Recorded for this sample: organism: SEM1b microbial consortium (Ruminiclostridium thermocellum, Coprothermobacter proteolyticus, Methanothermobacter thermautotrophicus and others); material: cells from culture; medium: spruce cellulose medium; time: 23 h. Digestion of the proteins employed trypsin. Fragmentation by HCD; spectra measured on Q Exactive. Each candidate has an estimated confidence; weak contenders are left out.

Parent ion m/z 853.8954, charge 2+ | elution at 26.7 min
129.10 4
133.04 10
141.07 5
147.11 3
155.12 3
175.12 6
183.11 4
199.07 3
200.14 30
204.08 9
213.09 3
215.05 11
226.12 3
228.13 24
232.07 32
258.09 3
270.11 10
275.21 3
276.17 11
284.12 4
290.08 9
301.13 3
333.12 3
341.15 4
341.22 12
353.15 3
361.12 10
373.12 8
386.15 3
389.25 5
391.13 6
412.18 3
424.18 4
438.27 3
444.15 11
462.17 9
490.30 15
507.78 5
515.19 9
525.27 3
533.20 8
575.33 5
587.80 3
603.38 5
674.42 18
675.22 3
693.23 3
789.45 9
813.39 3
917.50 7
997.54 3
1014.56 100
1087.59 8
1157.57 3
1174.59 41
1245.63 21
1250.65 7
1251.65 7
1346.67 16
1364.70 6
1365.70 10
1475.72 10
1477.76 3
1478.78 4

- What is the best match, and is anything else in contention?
  AC[+57.0215]ETAC[+57.0215]PQDAITITR (confidence 0.99)

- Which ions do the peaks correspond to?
  133.04 imm(C(cam)) | 175.12 y1 | 204.08 a2 | 226.12 internal PQ | 232.07 b2 | 258.09 internal C[+57.0215]P | 276.17 y2 | 290.08 internal C[+57.0215]E | 333.12 a3 | 341.15 internal PQD | 361.12 b3 | 373.12 internal C[+57.0215]ET-H2O | 386.15 internal C[+57.0215]PQ | 389.25 y3 | 391.13 internal C[+57.0215]ET | 412.18 internal PQDA | 444.15 b4-H2O | 462.17 b4 | 490.30 y4 | 507.78 y9++ | 515.19 b5-H2O | 525.27 internal PQDAI | 533.20 b5 | 587.80 y10++ | 603.38 y5 | 674.42 y6 | 675.22 b6-H2O | 693.23 b6 | 789.45 y7 | 997.54 y9-NH3 | 1014.56 y9 | 1157.57 y10-NH3 | 1174.59 y10 | 1245.63 y11 | 1346.67 y12 | 1475.72 y13

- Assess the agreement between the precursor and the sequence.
  Referenced to the computed m/z of 853.8955, the error is -0.1 ppm.

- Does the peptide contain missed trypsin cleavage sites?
  Missed cleavages: none.

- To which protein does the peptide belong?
  Ferredoxin (DNK57_03470, A0A842YMP5, Methanothermobacter thermautotrophicus), residues 120 to 134 (not unique: other genes encoding it, 2).

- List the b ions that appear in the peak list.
  b2, b3, b4, b5 and b6.